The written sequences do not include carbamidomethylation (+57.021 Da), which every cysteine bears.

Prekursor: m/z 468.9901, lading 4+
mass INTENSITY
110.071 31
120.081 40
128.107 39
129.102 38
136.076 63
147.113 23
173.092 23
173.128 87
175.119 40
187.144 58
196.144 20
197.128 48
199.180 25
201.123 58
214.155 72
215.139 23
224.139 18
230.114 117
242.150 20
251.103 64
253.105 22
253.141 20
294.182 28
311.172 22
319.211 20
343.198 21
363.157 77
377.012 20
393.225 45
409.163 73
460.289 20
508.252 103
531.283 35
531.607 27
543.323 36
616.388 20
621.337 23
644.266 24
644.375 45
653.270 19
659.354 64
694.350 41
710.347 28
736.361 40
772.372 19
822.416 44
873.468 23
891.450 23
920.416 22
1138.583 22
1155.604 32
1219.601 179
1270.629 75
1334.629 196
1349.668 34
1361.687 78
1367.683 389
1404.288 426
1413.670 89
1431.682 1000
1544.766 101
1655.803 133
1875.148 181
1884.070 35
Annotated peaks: y12 1431.682, y12-CH4SO 1367.683, y11 1334.629, y10 1219.601, y14-NH3 1655.803, internal TQ 230.114, y13 1544.766, b12 1413.670, a2 173.128, y11-CH4SO 1270.629, internal QL-CO 214.155, b2 201.123, imm F 120.081, y1 175.119, y5-CH4SO 543.323, b12-CH4SO 1349.668, y10-CH4SO 1155.604, imm H 110.071, y7 891.450, b3-H2O 311.172, internal TQL 343.198, y4 460.289, internal QL 242.150
Top candidate: VTQLPN[Deamidated]GRDFHM[Oxidation]SVVR - 98%
Modifications: deamidation on N6 and oxidation on M12
Chemical formula: C80H129N25O25S
Calculated monoisotopic mass: 1871.9312 Da
Bonds covered: 8 of 15
From protein: Programmed cell death protein 1 (PDCD1, Q15116)
Precursor neutral mass: 1871.931 Da
Order taken from the database: V1-T2, G7-D9, F10-M12, S13-V15

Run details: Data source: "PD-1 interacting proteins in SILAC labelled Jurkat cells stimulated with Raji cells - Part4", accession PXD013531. The sample derives from Homo sapiens. Sample conditions: strain: Jurkat T cells with heavy-labelled Raji B cells; material: PD-1-OST affinity-purified complexes from cell lysate; extract: Strep-Tactin affinity purification. The proteins had been digested by trypsin. Spectrometer: Orbitrap Fusion Lumos. The peak lists were processed by MaxQuant, which moves fragments of known charge to their 1+ m/z.